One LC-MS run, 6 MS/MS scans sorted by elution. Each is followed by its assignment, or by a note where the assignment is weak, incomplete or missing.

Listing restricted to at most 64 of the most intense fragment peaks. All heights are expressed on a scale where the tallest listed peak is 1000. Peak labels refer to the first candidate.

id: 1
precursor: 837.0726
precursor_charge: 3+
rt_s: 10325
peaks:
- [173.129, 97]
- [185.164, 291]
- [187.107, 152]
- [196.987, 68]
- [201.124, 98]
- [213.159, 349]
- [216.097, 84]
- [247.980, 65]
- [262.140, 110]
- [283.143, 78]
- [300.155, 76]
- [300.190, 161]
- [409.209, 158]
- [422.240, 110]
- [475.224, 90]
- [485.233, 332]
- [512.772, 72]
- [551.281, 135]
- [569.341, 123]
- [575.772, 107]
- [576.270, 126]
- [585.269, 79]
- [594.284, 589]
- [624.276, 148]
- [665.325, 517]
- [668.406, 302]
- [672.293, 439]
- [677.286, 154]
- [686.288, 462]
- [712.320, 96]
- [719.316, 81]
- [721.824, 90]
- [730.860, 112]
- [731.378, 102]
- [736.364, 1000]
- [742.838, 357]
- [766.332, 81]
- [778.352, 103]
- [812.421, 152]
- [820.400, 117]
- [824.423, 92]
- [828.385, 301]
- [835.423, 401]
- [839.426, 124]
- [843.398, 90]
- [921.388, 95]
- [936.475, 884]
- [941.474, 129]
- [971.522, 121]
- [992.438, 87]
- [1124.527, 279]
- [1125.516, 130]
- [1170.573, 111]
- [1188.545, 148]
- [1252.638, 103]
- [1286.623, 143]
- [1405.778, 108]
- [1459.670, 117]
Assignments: 422.24 -> y3 +FQK, 551.28 -> y4 +E, 824.42 -> y7 +TTA, 1124.53 -> y10 +GNE, 921.39 -> y17 2+, 569.34 -> b6, 668.41 -> b7 +V, 971.52 -> b10 +SDT, 1286.62 -> b13 +AED, 843.40 -> b17 2+, 512.77 -> b11-H2O 2+
What it could be:
1. KGANVVVSDTAEDVGNETTAEFQK - fairly confident
Modified residues: none
Formula: C105H169N29O42
Mass error: -0.8 ppm
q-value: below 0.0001
Protein match: 15-hydroxyprostaglandin dehydrogenase [NAD(+)] (TRIADDRAFT_37607, B3RVY5)
Residues: 30-53

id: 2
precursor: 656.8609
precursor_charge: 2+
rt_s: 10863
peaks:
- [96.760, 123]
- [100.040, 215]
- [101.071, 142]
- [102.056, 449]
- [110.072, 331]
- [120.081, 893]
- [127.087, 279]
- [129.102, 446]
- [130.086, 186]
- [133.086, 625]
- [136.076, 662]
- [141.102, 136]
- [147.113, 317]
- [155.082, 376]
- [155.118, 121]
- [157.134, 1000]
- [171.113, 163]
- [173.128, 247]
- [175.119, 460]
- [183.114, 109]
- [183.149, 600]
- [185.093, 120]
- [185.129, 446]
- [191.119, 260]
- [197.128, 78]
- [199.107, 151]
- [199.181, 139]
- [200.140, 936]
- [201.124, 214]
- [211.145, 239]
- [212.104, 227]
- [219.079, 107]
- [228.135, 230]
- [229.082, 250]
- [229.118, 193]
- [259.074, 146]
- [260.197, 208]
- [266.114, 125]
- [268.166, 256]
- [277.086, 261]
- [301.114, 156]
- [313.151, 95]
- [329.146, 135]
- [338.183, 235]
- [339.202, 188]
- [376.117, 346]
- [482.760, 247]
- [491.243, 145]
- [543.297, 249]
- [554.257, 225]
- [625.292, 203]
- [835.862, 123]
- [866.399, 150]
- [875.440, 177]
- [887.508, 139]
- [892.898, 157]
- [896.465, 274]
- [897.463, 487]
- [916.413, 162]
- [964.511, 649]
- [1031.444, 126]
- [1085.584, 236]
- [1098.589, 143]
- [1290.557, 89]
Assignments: 147.11 -> y1 +K, 260.20 -> y2 +L, 875.44 -> y8, 1085.58 -> y10 +PI, 543.30 -> y10 2+, 228.14 -> b2 +NI, 129.10 -> y1-H2O, 130.09 -> y1-NH3, 200.14 -> a2, 101.07 -> imm(Q)
What it could be:
1. NIPIQVSDADLK - fairly confident
Modified residues: none
Formula: C57H97N15O20
Mass error: +2.9 ppm
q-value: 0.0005
Protein match: RRM domain-containing protein (TRIADDRAFT_61835, B3SC35)
Residues: 502-513

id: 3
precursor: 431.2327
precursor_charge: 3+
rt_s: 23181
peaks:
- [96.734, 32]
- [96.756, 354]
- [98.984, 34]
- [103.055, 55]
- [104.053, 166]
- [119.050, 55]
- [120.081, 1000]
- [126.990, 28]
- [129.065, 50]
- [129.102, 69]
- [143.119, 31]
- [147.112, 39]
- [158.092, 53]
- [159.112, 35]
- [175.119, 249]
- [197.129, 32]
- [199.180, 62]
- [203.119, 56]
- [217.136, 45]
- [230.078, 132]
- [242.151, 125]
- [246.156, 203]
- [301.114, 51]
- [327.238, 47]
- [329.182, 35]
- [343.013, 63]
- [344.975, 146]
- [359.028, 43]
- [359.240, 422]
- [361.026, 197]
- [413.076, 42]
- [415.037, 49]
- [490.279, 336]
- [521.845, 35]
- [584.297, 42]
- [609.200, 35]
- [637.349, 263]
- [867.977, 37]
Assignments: 175.12 -> y1 +R, 246.16 -> y2 +A, 359.24 -> y3 +L, 490.28 -> y4 +M, 637.35 -> y5 +F, 129.07 -> b2 +AG, 242.15 -> b3 +L, 584.30 -> b6 +IND, 158.09 -> y1-NH3, 230.08 -> internal-ND, 301.11 -> internal-NDA, 104.05 -> imm(M), 120.08 -> imm(F)
What it could be:
1. AGLINDAFMLAR - confident
Modified residues: none
Formula: C57H94N16O16S
Mass error: +0.6 ppm
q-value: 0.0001
Protein match: Aminopeptidase (TRIADDRAFT_36517, B3S7T8)
Residues: 575-586

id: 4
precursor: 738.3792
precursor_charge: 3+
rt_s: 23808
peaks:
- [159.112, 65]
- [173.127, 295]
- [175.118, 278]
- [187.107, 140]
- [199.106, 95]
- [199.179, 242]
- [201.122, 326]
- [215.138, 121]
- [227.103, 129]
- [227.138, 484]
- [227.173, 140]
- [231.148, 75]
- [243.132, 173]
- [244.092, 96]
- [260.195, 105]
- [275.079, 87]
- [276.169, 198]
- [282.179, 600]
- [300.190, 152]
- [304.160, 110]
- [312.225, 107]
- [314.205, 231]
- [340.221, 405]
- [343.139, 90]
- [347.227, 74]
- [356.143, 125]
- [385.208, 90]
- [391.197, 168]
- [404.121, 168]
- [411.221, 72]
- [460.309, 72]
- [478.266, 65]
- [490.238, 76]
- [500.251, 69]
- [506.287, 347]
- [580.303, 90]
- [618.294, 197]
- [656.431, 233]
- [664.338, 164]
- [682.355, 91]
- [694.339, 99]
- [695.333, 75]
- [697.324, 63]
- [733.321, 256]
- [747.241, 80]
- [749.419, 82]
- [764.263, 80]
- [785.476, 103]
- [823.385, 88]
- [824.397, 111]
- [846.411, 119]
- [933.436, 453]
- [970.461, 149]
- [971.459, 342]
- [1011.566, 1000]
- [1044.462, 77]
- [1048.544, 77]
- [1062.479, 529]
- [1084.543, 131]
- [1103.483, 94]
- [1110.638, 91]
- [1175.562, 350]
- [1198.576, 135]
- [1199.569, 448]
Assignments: 260.20 -> y2 +LK, 347.23 -> y3 +S, 460.31 -> y4 +L, 656.43 -> y6 +PV, 785.48 -> y7 +E, 1011.57 -> y9 +PE, 506.29 -> y9 2+, 1110.64 -> y10 +V, 227.14 -> b2 +(ac)-AL, 340.22 -> b3 +I, 500.25 -> b4 +C(cam), 1103.48 -> b9, 682.36 -> b6-H2O, 312.23 -> a3, 314.21 -> internal-LSL, 356.14 -> internal-PEE, 404.12 -> internal-C(cam)NE
What it could be:
1. (ac)-ALIC(cam)SIC(cam)NEVPEEPVLSLK - confident
Modified residues: acetylation on the N-terminus, carbamidomethylation on C4 and carbamidomethylation on C7
Formula: C96H161N23O32S2
Mass error: +1.7 ppm
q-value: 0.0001
Protein match: Pre-mRNA-processing factor 19 (TRIADDRAFT_64168, B3S516)
Residues: 2-20
Another precursor seems to contribute: VSILESLDQWER [z=2] - 175.12 -> y1, 187.11 -> b2, 300.19 -> b3, 304.16 -> y2, 490.24 -> y3, 618.29 -> y4, 733.32 -> y5, 846.41 -> y6, 933.44 -> y7, 1062.48 -> y8, 1175.56 -> y9

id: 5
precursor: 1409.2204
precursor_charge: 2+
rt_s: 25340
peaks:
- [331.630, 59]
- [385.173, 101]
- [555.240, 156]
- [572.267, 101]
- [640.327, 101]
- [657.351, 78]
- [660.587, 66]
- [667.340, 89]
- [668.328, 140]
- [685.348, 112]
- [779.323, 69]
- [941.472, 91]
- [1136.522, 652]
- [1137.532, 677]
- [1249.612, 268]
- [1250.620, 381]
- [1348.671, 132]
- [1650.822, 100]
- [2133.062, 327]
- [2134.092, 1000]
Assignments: 779.32 -> y6, 1136.52 -> y9 +PLF, 1249.61 -> y10 +L, 1348.67 -> y11 +V, 2133.06 -> y19, 572.27 -> b6, 685.35 -> b7 +I, 555.24 -> b6-NH3, 667.34 -> b7-H2O, 668.33 -> b7-NH3, 657.35 -> a7, 1137.53 -> y9 isotope, 1250.62 -> y10 isotope
What it could be:
1. LSNAEGIPTADVTSLVLPLFSC(cam)LEDR - tentative

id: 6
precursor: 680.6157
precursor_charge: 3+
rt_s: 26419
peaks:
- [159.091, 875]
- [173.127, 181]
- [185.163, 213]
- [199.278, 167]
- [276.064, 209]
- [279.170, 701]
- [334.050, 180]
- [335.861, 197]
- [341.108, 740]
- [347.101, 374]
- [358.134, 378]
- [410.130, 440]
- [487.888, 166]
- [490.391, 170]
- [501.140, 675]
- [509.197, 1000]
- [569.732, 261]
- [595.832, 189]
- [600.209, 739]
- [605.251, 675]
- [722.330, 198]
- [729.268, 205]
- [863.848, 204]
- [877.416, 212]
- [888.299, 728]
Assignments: 279.17 -> y2 +FL, 341.11 -> b4, 501.14 -> b5 +C(cam), 600.21 -> b6 +V, 888.30 -> b8 +QC(cam), 276.06 -> internal-DC(cam), 347.10 -> internal-C(cam)DA, 159.09 -> imm(W)
What it could be:
1. (pyro)-QGGDC(cam)VQC(cam)LVEWC(cam)DAFL - fairly confident
Modified residues: cyclisation to pyroglutamate on the N-terminus, carbamidomethylation on C5, carbamidomethylation on C8 and carbamidomethylation on C13
Formula: C87H126N22O29S3
Mass error: +1.4 ppm
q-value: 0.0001
Protein match: Barrier-to-autointegration factor-like protein (TRIADDRAFT_30004, B3S6G9)
Residues: 74-90

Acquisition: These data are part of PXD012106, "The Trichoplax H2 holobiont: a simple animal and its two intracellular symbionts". Source species: Trichoplax sp. H2. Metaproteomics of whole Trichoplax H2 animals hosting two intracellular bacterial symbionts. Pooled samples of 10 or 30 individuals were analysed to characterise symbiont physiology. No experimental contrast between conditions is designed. Sample conditions: material: whole animals. Digestion was done with trypsin. Fragmentation by HCD; spectra measured on Q Exactive.